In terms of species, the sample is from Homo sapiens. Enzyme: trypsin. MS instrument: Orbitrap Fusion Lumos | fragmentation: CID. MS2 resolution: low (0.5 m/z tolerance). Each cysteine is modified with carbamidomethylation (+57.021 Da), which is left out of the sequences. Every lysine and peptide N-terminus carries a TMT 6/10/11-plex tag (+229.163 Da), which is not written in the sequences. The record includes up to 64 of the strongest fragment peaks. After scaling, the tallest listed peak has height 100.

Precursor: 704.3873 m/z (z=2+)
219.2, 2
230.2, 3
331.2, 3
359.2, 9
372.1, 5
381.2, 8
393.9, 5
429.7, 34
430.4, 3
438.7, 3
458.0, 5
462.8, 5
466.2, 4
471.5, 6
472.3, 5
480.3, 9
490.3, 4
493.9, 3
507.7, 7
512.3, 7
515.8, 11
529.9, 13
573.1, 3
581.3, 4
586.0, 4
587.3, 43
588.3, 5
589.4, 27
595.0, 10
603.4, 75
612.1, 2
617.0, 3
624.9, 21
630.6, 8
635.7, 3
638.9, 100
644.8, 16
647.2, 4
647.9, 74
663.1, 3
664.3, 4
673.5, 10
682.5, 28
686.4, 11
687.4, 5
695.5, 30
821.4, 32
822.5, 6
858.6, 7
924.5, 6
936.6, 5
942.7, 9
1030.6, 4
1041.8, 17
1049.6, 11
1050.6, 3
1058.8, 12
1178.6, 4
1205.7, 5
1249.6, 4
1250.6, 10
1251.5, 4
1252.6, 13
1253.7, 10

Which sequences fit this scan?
{"ELDRDTVFAL": "99%"}

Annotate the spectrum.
{"331.2": "a(1)+", "359.2": "b(1)+", "429.7": "b(5)++", "472.3": "b(2)+", "480.3": "b(6)++", "529.9": "b(7)++", "587.3": "b(3)+", "588.3": "b(3)+ isotope", "603.4": "b(8)++", "638.9": "b(9)++", "695.5": "parent-H2O++", "821.4": "y(7)+", "822.5": "y(7)+ isotope", "936.6": "y(8)+", "1030.6": "a(7)+", "1049.6": "y(9)+", "1050.6": "y(9)+ isotope", "1205.7": "b(8)+"}

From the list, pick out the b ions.
b1, b2, b3, b5, b6, b7, b8 and b9.

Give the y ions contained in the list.
y7, y8 and y9.

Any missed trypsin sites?
Yes: after R4 (1 in all).